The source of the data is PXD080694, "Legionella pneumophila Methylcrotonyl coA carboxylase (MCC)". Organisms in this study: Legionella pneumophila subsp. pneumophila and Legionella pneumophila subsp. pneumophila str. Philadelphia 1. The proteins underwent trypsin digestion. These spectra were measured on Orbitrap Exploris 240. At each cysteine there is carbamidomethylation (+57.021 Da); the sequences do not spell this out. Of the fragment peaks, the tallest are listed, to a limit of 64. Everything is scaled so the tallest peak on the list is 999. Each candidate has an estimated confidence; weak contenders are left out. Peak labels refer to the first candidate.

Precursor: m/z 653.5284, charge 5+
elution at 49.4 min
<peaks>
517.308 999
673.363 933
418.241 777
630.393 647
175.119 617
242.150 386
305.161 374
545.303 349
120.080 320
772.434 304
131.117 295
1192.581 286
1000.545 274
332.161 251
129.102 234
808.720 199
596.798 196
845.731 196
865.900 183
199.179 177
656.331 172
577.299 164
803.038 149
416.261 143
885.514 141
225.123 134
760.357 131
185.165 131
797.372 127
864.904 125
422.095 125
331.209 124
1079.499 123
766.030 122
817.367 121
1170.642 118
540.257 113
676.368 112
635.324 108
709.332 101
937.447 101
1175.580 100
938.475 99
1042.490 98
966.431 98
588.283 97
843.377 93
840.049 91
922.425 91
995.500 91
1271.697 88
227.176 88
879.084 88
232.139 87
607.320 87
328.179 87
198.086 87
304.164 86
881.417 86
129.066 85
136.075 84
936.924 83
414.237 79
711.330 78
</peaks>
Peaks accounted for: 175.119 [y1], 232.139 [y2], 331.209 [y3], 418.241 [y4], 517.308 [y5], 630.393 [y6], 414.237 [b4], 577.299 [b5], 676.368 [b6], 709.332 [b13^2], 817.367 [b15^2], 881.417 [b16^2], 711.330 [b19^3], 760.357 [b20^3], 803.038 [b21^3], 845.731 [b22^3], 120.080 [F immonium], 136.075 [Y immonium]
Candidates:
1) KDGIYVSMEGEHATDKPLCFQQVLVSVGR (0.99)
Calculated mass: 3262.6115 Da
Precursor mass error: -1.8 ppm
Intensity explained: 38%
Bond coverage: 16 of 28
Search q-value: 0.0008
Protein: Dihydrolipoyl dehydrogenase (lpdA, Q5ZVD8)
Residues: 250-278
Neutral mass: 3262.606 Da